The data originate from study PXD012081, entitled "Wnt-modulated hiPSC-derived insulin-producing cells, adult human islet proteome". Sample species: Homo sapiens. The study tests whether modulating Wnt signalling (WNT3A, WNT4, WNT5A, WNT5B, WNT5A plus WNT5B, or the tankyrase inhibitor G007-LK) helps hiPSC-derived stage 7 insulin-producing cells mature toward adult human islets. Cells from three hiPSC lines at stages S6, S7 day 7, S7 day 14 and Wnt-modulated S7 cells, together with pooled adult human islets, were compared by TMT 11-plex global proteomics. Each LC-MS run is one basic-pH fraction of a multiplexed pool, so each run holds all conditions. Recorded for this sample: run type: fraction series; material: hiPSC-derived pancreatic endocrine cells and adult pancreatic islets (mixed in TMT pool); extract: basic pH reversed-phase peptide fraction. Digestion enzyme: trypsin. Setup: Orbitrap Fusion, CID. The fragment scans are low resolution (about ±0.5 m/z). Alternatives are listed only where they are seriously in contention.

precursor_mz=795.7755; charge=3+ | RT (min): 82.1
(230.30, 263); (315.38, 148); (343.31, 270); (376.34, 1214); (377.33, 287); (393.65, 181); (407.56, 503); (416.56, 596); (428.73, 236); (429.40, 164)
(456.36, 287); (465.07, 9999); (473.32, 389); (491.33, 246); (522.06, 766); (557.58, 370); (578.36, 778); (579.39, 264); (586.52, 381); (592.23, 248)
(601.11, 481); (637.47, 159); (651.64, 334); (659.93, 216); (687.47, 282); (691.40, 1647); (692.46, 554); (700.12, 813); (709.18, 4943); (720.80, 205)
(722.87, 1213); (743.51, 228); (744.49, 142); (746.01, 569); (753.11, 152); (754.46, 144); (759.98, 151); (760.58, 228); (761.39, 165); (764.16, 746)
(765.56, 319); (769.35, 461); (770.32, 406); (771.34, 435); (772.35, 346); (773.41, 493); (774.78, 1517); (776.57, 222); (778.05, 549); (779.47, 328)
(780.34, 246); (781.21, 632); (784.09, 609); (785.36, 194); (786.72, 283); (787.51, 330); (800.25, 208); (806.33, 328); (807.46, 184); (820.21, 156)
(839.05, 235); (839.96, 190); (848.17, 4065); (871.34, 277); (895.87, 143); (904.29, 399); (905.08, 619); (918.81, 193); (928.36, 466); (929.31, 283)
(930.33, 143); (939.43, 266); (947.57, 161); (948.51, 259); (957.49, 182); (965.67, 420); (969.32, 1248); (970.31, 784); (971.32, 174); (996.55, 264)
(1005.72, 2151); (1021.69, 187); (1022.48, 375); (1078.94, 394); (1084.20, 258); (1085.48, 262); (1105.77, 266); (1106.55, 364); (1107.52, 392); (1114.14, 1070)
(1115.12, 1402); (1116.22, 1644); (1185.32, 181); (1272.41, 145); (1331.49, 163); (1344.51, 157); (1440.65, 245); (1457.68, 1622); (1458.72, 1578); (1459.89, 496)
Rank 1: [TMT6plex]-LIK[TMT6plex]N[Deamidated]NASTDYDLSDK[TMT6plex] [0.95]
Mods: a TMT 6/10/11-plex tag on the N-terminus, a TMT 6/10/11-plex tag on K3, deamidation on N4 and a TMT 6/10/11-plex tag on K15
Error: +0.1 ppm
Share of listed intensity explained: 53%
Backbone bonds with an ion: 8 of 14
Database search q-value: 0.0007
Neutral mass: 2384.305 Da
Fragment matches: 343.31 is b1+, 376.34 is y1+, 377.33 is y1+ isotope, 456.36 is b2+, 465.07 is b4++, 473.32 is y2-H2O+, 491.33 is y2+, 578.36 is y3+, 579.39 is y3+ isotope, 691.40 is y4+, 692.46 is y4+ isotope, 700.12 is b9-H2O++, 709.18 is b9++, 848.17 is b11++, 965.67 is y13++, 969.32 is y6+, 970.31 is y6+ isotope, 1005.72 is b14++, 1440.65 is y11-NH3+, 1457.68 is y11+, 1458.72 is y11+ isotope